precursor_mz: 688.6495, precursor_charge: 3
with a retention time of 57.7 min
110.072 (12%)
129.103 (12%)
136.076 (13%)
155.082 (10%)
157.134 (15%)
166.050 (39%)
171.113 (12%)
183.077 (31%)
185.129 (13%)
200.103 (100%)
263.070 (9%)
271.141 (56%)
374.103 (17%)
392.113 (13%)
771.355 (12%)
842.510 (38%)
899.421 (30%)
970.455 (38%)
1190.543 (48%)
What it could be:
1) AQAIEDM[Oxidation]VGYAQETQHEK: very likely
Elemental formula: C86H134N24O33S | Calculated monoisotopic mass: 2062.9266 Da | Intensity explained: 81% | Cleavages seen: 6 of 17 | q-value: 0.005 | Organism: Homo sapiens
Marked peaks:
110.072 Imm-H
129.103 y1-H2O
136.076 Imm-Y
157.134 internal AI-CO
183.077 b2-NH3
185.129 internal AI
200.103 b2
263.070 internal DM[Oxidation]
271.141 b3
374.103 internal EDM[Oxidation]-H2O
392.113 internal EDM[Oxidation]
771.355 y6
899.421 y7
970.455 y8
1190.543 y10

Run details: In terms of species, the sample is from Homo sapiens. The sample: strain: HCT116; material: cells; genotype: PSMD6-EGFP-3xFLAG knock-in (homozygous); treatment: formaldehyde cross-linking 0.2%; extract: anti-FLAG pull-down, FLAG peptide elution. Protein cleavage by trypsin. Measured on Q Exactive (HCD).